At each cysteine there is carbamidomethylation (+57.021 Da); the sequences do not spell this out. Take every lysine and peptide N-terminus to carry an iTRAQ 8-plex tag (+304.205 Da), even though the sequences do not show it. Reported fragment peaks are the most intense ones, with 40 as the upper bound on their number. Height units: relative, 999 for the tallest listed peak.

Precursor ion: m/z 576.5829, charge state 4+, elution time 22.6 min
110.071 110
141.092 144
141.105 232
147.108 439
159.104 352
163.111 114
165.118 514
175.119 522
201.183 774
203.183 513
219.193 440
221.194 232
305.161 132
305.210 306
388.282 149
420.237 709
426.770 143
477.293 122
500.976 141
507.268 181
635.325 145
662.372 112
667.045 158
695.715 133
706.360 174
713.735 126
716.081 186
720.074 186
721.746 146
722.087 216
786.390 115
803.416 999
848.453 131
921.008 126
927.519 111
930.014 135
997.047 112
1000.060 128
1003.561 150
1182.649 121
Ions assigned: y1+ 175.119; y4+ 507.268; y5+ 635.325; y6+ 706.360; y7+ 803.416; b1+ 420.237; b2++ 426.770; b5+++ 500.976; y2-NH3+ 305.161; y7-NH3+ 786.390; whole tag 305.210
Best match: DKESKPAQGQFR
Confidence: high, 99%
Mods: only the fixed ones
Calculated monoisotopic mass: 2302.3162 Da
Share of listed intensity explained: 36%
Cleavages seen: 7 of 11
Neutral mass: 2302.302 Da
Order not shown by the fragments: E3-K5, G9-F11

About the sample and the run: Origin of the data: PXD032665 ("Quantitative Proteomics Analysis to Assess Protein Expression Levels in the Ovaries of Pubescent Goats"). The sample derives from Capra hircus. Recorded for this sample: strain: Anhui white goat; material: ovary; itraq mix: prepubertal and pubertal ovaries. The digest was prepared with trypsin. Source instrument: Q Exactive HF.